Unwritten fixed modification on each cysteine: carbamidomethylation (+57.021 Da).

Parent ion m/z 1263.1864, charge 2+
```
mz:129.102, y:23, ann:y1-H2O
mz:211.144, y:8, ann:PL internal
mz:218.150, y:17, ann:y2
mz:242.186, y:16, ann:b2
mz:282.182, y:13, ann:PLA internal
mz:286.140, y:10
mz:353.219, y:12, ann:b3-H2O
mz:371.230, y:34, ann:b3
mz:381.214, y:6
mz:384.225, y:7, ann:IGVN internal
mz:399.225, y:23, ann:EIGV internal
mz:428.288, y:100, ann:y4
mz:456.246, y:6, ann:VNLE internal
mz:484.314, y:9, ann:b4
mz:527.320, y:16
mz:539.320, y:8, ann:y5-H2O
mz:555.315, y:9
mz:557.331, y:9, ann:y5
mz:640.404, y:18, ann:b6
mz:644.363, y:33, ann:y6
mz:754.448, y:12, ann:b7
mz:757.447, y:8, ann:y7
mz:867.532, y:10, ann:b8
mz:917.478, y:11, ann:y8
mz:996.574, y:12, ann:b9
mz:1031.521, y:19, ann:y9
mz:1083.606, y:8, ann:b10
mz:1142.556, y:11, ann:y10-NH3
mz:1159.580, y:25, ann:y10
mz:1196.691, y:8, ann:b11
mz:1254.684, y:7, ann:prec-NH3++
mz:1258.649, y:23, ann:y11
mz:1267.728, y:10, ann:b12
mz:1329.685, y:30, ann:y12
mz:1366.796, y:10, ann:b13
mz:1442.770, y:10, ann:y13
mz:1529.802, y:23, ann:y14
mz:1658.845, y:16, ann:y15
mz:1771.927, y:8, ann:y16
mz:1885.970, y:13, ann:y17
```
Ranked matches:
1. IKEIGVNLESLAVQNCISEPLAK: 99%
Modified residues: only the fixed ones; Share of listed intensity explained: 94%; Bonds covered: 18 of 22; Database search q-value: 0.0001; Neutral mass: 2524.358 Da; Order taken from the database: I1-K2, G5-V6, P20-L21, A22-K23

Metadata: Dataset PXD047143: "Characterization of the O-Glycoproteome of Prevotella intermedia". Material from Prevotella intermedia ATCC 25611 = DSM 20706 was analysed. Recorded for this sample: strain: ATCC 25611. The enzyme used for digestion was trypsin. The instrument was Orbitrap Fusion Lumos.